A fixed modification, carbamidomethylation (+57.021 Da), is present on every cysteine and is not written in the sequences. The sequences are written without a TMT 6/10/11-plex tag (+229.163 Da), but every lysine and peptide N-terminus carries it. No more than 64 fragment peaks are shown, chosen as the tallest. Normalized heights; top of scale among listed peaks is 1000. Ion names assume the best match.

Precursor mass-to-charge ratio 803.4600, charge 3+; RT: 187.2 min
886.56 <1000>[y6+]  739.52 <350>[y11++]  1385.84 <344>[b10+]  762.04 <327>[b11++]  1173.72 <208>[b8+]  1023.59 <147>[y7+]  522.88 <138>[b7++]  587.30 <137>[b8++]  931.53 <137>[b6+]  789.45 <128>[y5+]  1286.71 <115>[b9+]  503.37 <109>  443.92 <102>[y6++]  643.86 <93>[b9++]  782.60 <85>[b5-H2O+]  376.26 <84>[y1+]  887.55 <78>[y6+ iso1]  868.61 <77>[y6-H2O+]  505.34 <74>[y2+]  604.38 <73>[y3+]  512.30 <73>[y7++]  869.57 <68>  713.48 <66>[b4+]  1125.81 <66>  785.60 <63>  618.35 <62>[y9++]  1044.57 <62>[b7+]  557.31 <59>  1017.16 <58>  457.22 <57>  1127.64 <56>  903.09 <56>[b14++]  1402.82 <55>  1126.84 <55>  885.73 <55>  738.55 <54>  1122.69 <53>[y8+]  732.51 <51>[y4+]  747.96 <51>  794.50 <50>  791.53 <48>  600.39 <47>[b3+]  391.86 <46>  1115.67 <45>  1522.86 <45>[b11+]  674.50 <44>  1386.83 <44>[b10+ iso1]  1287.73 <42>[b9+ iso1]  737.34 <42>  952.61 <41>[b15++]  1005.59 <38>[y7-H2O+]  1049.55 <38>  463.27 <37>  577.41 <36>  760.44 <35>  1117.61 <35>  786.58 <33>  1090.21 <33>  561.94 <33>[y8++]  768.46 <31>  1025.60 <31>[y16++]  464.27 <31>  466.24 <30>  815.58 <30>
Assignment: ELQLSMLEIVHPGQVEK
P(correct): 0.99
Calculated monoisotopic mass: 2407.3551 Da | Matched intensity: 75% | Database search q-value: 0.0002

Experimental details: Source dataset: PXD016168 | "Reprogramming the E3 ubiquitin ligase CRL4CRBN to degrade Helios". Taxonomy: Homo sapiens. Conditions of this sample: run type: fraction series; strain: Jurkat; material: cells; health: T-cell acute lymphoblastic leukemia cell line; time: 4 hours; tmt channels: vehicle (DMSO) x3, ALV1 1 µM, ALV2 1 µM; fraction: 7. Peptides were generated by digestion with trypsin. Mass spectrometer Orbitrap Fusion Lumos, fragmentation CID. Expect fragment mass errors of up to 0.5 m/z.